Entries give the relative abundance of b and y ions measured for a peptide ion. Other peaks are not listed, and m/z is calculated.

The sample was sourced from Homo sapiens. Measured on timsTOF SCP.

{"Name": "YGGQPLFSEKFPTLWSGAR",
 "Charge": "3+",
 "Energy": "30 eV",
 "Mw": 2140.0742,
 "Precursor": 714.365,
 "masses": [221.092, 246.156, 278.114, 390.210, 406.172, 444.240, 517.775, 576.289, 581.822, 616.309, 627.811, 676.338, 689.373, 689.859, 763.377, 763.394, 790.421, 819.936, 850.409, 868.462, 887.473, 961.002, 989.513, 1034.542, 1107.547, 1162.637, 1254.615],
 "heights": [26, 29, 22, 22, 100, 46, 29, 51, 15, 31, 35, 24, 31, 19, 27, 45, 10, 18, 37, 55, 17, 41, 25, 27, 4, 12, 18],
 "annotation": ["b2", "y2", "b3", "y4", "b4", "y8++", "y9++", "y5", "y10++", "b6", "b11++", "b12++", "y6", "y12++", "b7", "y13++", "y7", "y14++", "b8", "y15++", "y8", "y17++", "y18++", "y9", "b10", "y10", "b11"]}

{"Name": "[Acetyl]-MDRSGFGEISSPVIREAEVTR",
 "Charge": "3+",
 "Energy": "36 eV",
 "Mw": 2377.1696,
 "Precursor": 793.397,
 "masses": [276.167, 289.085, 375.235, 445.186, 461.690, 487.275, 518.232, 532.218, 575.315, 585.336, 589.240, 628.852, 672.367, 704.357, 728.910, 736.308, 759.867, 793.330, 793.431, 821.942, 860.458, 895.476, 902.438, 922.372, 923.987, 937.957, 967.503, 1002.478, 1102.536, 1122.488, 1209.521],
 "heights": [65, 62, 44, 83, 41, 73, 62, 53, 66, 85, 38, 36, 52, 56, 57, 41, 39, 34, 100, 62, 20, 23, 63, 54, 42, 45, 52, 17, 43, 37, 27],
 "annotation": ["y2", "b2", "y3", "b3", "b8++", "y8++", "b9++", "b4", "y5", "y10++", "b5", "y11++", "y12++", "y6", "y13++", "b6", "b14++", "b7", "y14++", "y15++", "y7", "y16++", "b16++", "b8", "y17++", "b17++", "y18++", "b18++", "b20++", "b10", "b11"]}

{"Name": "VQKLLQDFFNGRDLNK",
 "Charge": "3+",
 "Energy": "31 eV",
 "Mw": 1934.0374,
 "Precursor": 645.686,
 "masses": [228.134, 261.156, 356.229, 374.240, 469.313, 482.254, 489.267, 555.788, 582.397, 613.302, 645.368, 677.331, 702.389, 710.456, 733.873, 790.415, 816.432, 837.952, 854.462, 918.492, 963.501],
 "heights": [55, 100, 49, 43, 54, 70, 37, 59, 27, 41, 72, 52, 60, 29, 56, 67, 37, 63, 38, 46, 10],
 "annotation": ["b2", "y2", "b3", "y3", "b4", "y8++", "y4", "y9++", "b5", "y10++", "y5", "y11++", "y6", "b6", "y12++", "y13++", "y7", "b14++", "y14++", "y15++", "y8"]}

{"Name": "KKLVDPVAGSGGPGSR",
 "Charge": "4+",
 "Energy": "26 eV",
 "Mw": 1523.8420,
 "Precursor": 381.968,
 "masses": [319.172, 370.281, 416.225, 473.247, 530.268, 584.377],
 "heights": [96, 51, 61, 58, 100, 82],
 "annotation": ["y3", "b3", "y4", "y5", "y6", "b5"]}

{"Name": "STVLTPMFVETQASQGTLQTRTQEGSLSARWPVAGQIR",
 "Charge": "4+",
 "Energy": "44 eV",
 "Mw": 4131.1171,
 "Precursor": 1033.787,
 "masses": [288.155, 401.239, 502.287, 643.389, 730.380, 740.441, 749.418, 877.449, 1006.543, 1105.560, 1153.659],
 "heights": [80, 70, 100, 43, 20, 11, 51, 53, 55, 45, 23],
 "annotation": ["b3", "b4", "b5", "y6", "b7", "y7", "y14++", "b8", "y18++", "b10", "y10"]}

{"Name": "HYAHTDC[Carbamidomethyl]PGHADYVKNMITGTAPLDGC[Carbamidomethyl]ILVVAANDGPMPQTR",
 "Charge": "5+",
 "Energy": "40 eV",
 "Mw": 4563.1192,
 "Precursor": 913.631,
 "masses": [276.167, 301.130, 372.167, 404.225, 501.278, 509.226, 579.272, 610.273, 624.254, 628.806, 632.318, 681.768, 725.300, 729.371, 786.393, 812.833, 876.881, 885.331, 901.420, 1015.463, 1039.405, 1086.500, 1106.489, 1157.537, 1256.605],
 "heights": [30, 41, 13, 18, 100, 12, 9, 20, 31, 23, 20, 30, 26, 27, 26, 18, 19, 13, 29, 30, 13, 23, 10, 12, 8],
 "annotation": ["y2", "b2", "b3", "y3", "y4", "b4", "y11++", "b5", "b11++", "y12++", "y5", "b12++", "b6", "y6", "y7", "b14++", "b15++", "b7", "y8", "y9", "b9", "y10", "b19++", "y11", "y12"]}

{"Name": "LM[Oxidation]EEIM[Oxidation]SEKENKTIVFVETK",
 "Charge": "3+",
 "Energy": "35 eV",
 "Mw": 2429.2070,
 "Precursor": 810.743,
 "masses": [248.160, 261.127, 377.203, 390.169, 476.271, 519.212, 532.821, 589.843, 623.340, 632.296, 654.364, 718.411, 722.408, 747.844, 779.331, 798.368, 835.492, 854.910, 899.966, 904.444, 936.540, 956.508, 995.406, 1027.513, 1085.551, 1142.558],
 "heights": [48, 87, 49, 54, 20, 18, 67, 69, 47, 33, 42, 54, 19, 42, 48, 20, 21, 40, 100, 36, 24, 56, 28, 58, 15, 30],
 "annotation": ["y2", "b2", "y3", "b3", "y4", "b4", "y9++", "y10++", "y5", "b5", "y11++", "y12++", "y6", "b12++", "b6", "b13++", "y7", "b14++", "y15++", "b15++", "y8", "y16++", "b8", "b17++", "y18++", "b19++"]}